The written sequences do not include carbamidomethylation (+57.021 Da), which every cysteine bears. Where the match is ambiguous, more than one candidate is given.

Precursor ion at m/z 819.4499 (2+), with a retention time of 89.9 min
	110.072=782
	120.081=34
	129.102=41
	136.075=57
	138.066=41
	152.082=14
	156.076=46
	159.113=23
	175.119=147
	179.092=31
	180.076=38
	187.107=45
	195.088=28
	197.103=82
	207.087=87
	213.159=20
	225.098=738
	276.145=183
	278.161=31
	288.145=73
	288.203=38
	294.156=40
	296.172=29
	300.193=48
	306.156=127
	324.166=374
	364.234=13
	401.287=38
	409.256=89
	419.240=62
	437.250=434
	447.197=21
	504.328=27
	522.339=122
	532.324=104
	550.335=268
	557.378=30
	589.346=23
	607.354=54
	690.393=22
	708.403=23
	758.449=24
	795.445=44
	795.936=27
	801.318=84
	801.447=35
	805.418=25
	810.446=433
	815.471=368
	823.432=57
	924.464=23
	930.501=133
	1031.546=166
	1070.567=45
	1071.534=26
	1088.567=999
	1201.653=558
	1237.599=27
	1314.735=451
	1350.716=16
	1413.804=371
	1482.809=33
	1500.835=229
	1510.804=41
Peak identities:
175.119 y1
288.203 y2
401.287 y3
557.378 y5
758.449 y7
815.471 y8
930.501 y9
1031.546 y10
1088.567 y11
1201.653 y12
1314.735 y13
1413.804 y14
1500.835 y15
225.098 b2
324.166 b3
437.250 b4
550.335 b5
607.354 b6
708.403 b7
823.432 b8
1070.567 y11-18
1071.534 y11-17
207.087 b2-18
306.156 b3-18
419.240 b4-18
532.324 b5-18
589.346 b6-18
690.393 b7-18
805.418 b8-18
197.103 a2
296.172 a3
409.256 a4
522.339 a5
810.446 precursor-18^2+
159.113 internal SV-28
187.107 internal SV
213.159 internal VL
300.193 internal SVL
110.072 Imm-H
Candidate peptides:
#1 HSVLLGTDGSNGVILR, very strong
Elemental formula: C70H120N22O23
Calculated monoisotopic mass: 1636.8897 Da
Explained intensity: 88%
Backbone bonds with an ion: 13 of 15
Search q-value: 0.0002

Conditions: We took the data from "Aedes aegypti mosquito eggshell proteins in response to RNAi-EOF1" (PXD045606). Source species: Aedes aegypti aegypti. Recorded for this sample: material: eggshell from mature ovarian follicles; extract: 6 M guanidine hydrochloride extraction, gel band; time: 4 days after blood meal. Protease: trypsin. The spectra were recorded on Q Exactive Plus.